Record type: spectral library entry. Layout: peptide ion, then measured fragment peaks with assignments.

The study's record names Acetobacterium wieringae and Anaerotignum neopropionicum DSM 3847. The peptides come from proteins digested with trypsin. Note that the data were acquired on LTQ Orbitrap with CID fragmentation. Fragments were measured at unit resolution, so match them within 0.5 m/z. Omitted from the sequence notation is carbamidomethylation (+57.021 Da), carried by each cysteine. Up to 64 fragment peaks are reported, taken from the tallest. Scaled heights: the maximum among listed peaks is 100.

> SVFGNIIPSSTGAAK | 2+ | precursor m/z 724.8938
249.0	3	?
319.1	4	?
320.2	5	?
389.1	7	?
407.2	12	y9-H2O++
432.1	3	?
447.5	3	y5
469.1	6	?
476.3	4	?
483.4	3	?
486.2	3	?
487.2	6	b5-H2O
488.1	5	?
501.1	5	?
504.0	6	?
528.2	4	?
529.4	4	?
536.3	7	?
545.2	7	?
547.2	4	?
554.2	4	?
557.2	7	?
558.3	6	?
565.2	10	?
572.2	9	?
575.2	49	?
583.4	9	?
590.3	10	a6
593.2	32	?
600.4	25	b6-H2O
601.2	25	?
618.2	26	b6
621.5	4	y7
623.3	3	?
631.9	29	y13++
650.8	3	?
660.2	5	?
668.3	14	?
670.3	3	?
682.4	6	?
685.7	3	?
686.4	6	?
688.3	13	?
695.5	5	?
696.3	24	?
699.9	4	?
700.5	21	y8-H2O
703.4	4	?
706.2	19	?
707.1	11	?
713.2	8	?
714.3	24	?
715.8	8	?
718.5	69	y8
745.6	4	?
831.6	100	y9
944.6	12	y10
1058.5	6	y11
1093.4	5	?
1094.6	3	?
1115.4	10	y12
1137.7	3	?
1206.6	8	?
1207.7	6	?
Confidence in the match: near certain, 99%

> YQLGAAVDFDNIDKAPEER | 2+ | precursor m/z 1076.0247
304.2	7	y2
424.1	6	?
523.1	4	?
530.4	61	y4
531.3	5	y4 13C
601.4	31	y5
602.4	6	y5 13C
604.4	4	b6
685.4	6	b7-H2O
703.3	9	b7
729.5	100	y6
730.4	18	y6 13C
809.8	6	y14++
818.3	10	b8
819.3	6	b8 13C
844.5	23	y7
845.5	10	y7 13C
874.2	20	y16++
930.7	53	y17++
947.3	4	b9-H2O
957.6	7	y8
1044.0	11	?
1053.6	5	y9-H2O
1054.5	20	y9-NH3
1055.6	6	y9-NH3 13C
1058.9	26	?
1066.9	7	precursor-H2O++
1067.6	4	?
1186.6	17	y10
1187.7	5	y10 13C
1289.7	4	b12-H2O
1290.7	4	?
1307.5	5	b12
1316.7	8	?
1333.6	75	y11
1334.6	33	y11 13C
1404.3	5	?
1405.4	4	?
1422.5	22	b13
1423.6	8	b13 13C
1431.5	9	y12-NH3
1448.6	57	y12
1449.6	29	y12 13C
1530.5	4	y13-NH3
1547.6	24	y13
1548.8	15	y13 13C
1550.5	12	b14
1551.6	8	b14 13C
1601.7	4	y14-NH3
1603.7	32	b15-H2O
1604.9	10	b15-H2O 13C
1618.7	21	y14
1619.8	9	y14 13C
1621.0	7	?
1621.9	27	b15
1622.8	14	b15 13C
1689.9	5	y15
1746.8	12	y16
1747.9	6	y16 13C
1847.9	12	b17
1849.1	5	?
1859.7	8	y17
1860.8	5	y17 13C
1976.9	12	b18
Confidence in the match: near certain, 99%